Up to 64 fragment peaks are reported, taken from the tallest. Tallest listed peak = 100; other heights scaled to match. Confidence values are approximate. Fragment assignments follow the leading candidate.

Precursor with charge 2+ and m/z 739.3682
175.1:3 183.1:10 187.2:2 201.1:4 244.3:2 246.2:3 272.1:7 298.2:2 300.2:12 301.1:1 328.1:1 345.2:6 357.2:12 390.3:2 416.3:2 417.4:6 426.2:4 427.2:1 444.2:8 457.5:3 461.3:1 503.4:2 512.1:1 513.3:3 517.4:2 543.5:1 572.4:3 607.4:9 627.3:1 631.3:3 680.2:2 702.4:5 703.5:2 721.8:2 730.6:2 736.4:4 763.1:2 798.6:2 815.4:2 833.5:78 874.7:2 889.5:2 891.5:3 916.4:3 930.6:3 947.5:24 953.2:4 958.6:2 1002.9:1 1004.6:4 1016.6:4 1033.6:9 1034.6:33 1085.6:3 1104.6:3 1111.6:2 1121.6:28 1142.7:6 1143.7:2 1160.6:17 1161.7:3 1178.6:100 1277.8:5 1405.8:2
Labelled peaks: y1 (175.1) | y2 (246.2) | y3 (345.2) | y5 (607.4) | y6 (736.4) | y7 (833.5) | y7(2+) (417.4) | y8 (947.5) | y9 (1034.6) | y10 (1121.6) | y11 (1178.6) | y12 (1277.8) | b2 (201.1) | b3 (300.2) | b4 (357.2) | y7-18 (815.4) | y8-17 (930.6) | y10-17 (1104.6) | y11-18 (1160.6) | b2-18 (183.1) | b5-18 (426.2) | b6-18 (513.3) | b7-18 (627.3) | a3 (272.1) | b5-18+i (427.2)
Leading candidate: [Acetyl]-SAVGSSNPEYVVAR (prob. 0.99)
Elemental formula: C63H100N18O23
Theoretical neutral mass: 1476.7209 Da
Mass error: +0.7 ppm
Bonds covered: 11 of 13
Observed mass: 1476.722 Da
Order not fixed by the main ion series: S1-A2, Y10-V11

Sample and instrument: Experimental condition: run type: fraction series; organism: Candidatus Nanohaloarchaeum antarcticus with Halorubrum lacusprofundi (enrichment co-culture); material: cells (whole cell protein extract); extract: SDS-PAGE gel slice, in-gel trypsin digest; fraction: gel slice below 52 kDa. Proteolytic enzyme: trypsin. Run on Orbitrap Fusion Lumos. Expect fragment mass errors of up to 0.5 m/z.